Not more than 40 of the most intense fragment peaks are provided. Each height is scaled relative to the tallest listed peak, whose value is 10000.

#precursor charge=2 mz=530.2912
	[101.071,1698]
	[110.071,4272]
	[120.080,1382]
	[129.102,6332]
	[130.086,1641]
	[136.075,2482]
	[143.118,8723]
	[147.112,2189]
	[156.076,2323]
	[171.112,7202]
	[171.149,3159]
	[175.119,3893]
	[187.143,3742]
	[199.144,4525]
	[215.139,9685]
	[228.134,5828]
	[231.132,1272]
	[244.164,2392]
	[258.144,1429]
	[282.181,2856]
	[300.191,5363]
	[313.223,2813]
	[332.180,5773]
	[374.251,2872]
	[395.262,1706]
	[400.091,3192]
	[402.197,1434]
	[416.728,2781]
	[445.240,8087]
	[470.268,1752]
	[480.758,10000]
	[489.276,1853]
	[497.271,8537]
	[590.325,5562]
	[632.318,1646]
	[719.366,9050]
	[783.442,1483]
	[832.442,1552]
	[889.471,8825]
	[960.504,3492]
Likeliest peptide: VAGLETDKAR 0.99
Chemical formula: C44H78N14O16
Precursor mass error: -3.9 ppm
Matched intensity: 48%
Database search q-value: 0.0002
Protein: C2 domain-containing protein (AXG93_879s1070, A0A176WS12)
Residues: 534-543
Protein's organism: Marchantia polymorpha
Measured neutral mass: 1058.568 Da
Order not fixed by the main ion series: K8-A9
Annotation:
	[101.071,1698] ?
	[110.071,4272] ?
	[120.080,1382] ?
	[129.102,6332] ?
	[130.086,1641] ?
	[136.075,2482] ?
	[143.118,8723] a2+
	[147.112,2189] ?
	[156.076,2323] ?
	[171.112,7202] b2+
	[171.149,3159] ?
	[175.119,3893] y1+
	[187.143,3742] ?
	[199.144,4525] ?
	[215.139,9685] ?
	[228.134,5828] b3+
	[231.132,1272] ?
	[244.164,2392] ?
	[258.144,1429] ?
	[282.181,2856] ?
	[300.191,5363] ?
	[313.223,2813] ?
	[332.180,5773] ?
	[374.251,2872] y3+
	[395.262,1706] ?
	[400.091,3192] ?
	[402.197,1434] ?
	[416.728,2781] y7++
	[445.240,8087] y8++
	[470.268,1752] ?
	[480.758,10000] y9++
	[489.276,1853] y4+
	[497.271,8537] ?
	[590.325,5562] y5+
	[632.318,1646] ?
	[719.366,9050] y6+
	[783.442,1483] ?
	[832.442,1552] y7+
	[889.471,8825] y8+
	[960.504,3492] y9+

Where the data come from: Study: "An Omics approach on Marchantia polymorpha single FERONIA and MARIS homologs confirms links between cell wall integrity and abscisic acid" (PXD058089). This sample is of Marchantia polymorpha origin. The sample: run type: fraction series; material: thallus with rhizoids; pooled conditions: Tak-1, Tak-2, Mpfer-1, Mpmri-1; extract: strong cation exchange fractionation; fraction: SCX fraction 8. Proteins were digested with trypsin. The instrument in this experiment was Q Exactive Plus; ions were fragmented by HCD.